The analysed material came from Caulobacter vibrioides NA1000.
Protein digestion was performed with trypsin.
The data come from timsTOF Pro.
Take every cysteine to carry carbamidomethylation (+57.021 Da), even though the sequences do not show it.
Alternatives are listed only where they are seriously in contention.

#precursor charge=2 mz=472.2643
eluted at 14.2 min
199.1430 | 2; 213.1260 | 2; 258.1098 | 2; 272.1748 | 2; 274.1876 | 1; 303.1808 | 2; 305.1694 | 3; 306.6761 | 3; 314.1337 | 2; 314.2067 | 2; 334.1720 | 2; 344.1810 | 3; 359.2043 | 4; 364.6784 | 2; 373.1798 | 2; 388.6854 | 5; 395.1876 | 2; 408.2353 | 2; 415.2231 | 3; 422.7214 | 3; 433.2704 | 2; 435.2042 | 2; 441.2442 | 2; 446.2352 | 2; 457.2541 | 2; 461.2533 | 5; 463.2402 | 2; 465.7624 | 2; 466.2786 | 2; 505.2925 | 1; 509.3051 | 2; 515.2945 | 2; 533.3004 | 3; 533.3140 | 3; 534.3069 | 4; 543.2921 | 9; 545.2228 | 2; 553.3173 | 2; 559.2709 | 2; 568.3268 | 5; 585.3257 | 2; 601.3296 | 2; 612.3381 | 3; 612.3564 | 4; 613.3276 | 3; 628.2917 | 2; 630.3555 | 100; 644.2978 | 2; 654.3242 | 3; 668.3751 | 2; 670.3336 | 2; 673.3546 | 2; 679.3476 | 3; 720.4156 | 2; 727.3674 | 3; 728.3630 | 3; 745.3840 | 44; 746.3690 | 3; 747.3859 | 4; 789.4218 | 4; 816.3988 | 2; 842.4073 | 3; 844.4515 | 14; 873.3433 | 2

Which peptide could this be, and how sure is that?
VVDAGDIVR (high)

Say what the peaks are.
ion	m/z
b2	199.14
y2	274.19
y6-H2O^2	306.68
y7-NH3^2	364.68
y8^2	422.72
y6-H2O	612.34
y6-NH3	613.33
y6	630.36
b7	670.33
y7-H2O	727.37
y7-NH3	728.36
y7	745.38
y8	844.45